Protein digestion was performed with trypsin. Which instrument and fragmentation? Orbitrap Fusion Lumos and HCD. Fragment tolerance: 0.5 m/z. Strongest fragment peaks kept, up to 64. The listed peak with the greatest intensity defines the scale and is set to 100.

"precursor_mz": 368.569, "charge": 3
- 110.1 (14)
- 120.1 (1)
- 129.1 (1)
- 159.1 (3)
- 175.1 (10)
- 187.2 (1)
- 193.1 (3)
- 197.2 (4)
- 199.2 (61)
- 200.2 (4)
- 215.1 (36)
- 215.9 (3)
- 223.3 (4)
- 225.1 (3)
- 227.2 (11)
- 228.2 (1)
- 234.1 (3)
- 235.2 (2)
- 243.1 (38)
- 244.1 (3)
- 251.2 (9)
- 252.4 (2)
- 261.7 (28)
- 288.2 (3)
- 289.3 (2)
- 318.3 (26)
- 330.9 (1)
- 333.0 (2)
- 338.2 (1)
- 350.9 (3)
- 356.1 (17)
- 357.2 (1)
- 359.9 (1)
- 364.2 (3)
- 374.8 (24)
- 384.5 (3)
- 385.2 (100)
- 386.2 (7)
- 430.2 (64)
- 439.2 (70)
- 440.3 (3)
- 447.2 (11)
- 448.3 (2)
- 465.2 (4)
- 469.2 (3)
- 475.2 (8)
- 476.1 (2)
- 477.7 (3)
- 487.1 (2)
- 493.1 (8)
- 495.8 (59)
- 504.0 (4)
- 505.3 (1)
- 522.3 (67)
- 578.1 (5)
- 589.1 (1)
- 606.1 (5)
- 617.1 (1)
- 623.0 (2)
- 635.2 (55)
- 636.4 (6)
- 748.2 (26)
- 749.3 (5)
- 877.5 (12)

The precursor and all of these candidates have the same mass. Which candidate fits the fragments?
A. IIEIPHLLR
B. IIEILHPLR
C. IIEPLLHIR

Answer: B

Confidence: near certain, 99%
Peak assignments: 110.1 imm. H; 175.1 y1; 193.1 y3 2+; 199.2 a2; 227.2 b2; 261.7 y4 2+; 288.2 y2; 318.3 y5 2+; 356.1 b3; 357.2 b3 isotope; 374.8 y6 2+; 385.2 y3; 386.2 y3 isotope; 430.2 y7-H2O 2+; 439.2 y7 2+; 465.2 b8 2+; 469.2 b4; 495.8 y8 2+; 522.3 y4; 877.5 y7